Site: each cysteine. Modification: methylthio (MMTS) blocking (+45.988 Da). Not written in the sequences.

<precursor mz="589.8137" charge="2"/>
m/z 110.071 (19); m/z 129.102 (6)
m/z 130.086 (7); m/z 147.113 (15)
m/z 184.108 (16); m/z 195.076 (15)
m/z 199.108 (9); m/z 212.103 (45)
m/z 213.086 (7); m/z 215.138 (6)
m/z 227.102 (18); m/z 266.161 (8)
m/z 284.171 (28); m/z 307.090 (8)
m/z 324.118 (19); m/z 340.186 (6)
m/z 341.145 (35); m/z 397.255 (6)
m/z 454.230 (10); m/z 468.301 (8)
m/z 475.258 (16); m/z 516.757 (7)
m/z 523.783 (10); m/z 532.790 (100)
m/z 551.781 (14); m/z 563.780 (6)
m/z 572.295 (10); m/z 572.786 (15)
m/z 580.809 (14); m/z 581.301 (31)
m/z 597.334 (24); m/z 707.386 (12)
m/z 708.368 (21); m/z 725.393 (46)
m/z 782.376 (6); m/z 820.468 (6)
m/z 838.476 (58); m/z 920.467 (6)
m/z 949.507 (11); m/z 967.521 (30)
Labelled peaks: y1 +K (147.113), y2 +H (284.171), y3 +L (397.255), y5 +EA (597.334), y6 +Q (725.393), y7 +I (838.476), y8 +E (967.521), y9^2 +P (532.790), b2 +NP (212.103), b3 +E (341.145), b4 +I (454.230), b9^2 (516.757), y1-H2O (129.102), y1-NH3 (130.086), y2-H2O (266.161), y6-H2O (707.386), y6-NH3 (708.368), y7-H2O (820.468), y8-H2O (949.507), y8-H2O^2 (475.258), y9-H2O^2 (523.783), b2-NH3 (195.076), b3-NH3 (324.118), a2 (184.108), p-H2O^2 (580.809), p-NH3^2 (581.301), internal PE-CO (199.108), internal PE (227.102), internal PEI (340.186), immonium H (110.071)
Potential peptides:
1. NPEIQEALHK (99%)
Modifications: none | Calculated mass: 1177.6091 Da | Mass error: +3.1 ppm | Matched intensity: 88% | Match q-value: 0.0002 | Measured neutral mass: 1177.613 Da | Order taken from the database: E6-A7

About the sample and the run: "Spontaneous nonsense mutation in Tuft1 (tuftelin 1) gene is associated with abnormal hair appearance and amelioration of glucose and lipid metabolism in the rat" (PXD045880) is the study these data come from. The specimen is from Rattus norvegicus. Sample details: strain: BXH6 recombinant inbred; material: liver; genotype: wild type. The protease used was trypsin. Run on Orbitrap Exploris 480, fragmented with HCD.